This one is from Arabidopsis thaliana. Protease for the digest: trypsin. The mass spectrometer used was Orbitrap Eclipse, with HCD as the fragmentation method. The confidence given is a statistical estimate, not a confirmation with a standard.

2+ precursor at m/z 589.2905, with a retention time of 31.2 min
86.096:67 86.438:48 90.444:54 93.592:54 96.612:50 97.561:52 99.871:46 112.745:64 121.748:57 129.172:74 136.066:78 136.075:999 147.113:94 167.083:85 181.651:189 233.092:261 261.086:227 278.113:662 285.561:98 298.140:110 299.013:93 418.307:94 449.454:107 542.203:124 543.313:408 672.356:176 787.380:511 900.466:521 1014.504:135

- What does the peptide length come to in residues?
  Peptide length = 10 residues.

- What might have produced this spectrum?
  YNIDEPEAVK (0.99)

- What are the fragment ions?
  y1 147.113 | y5 543.313 | y6 672.356 | y7 787.380 | y8 900.466 | y9 1014.504 | b2 278.113 | b2-17 261.086 | internal PEA 298.140 | Imm-L/I 86.096 | Imm-Y 136.075

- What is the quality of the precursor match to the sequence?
  Theory gives m/z 589.2904; the error is then +0.2 ppm.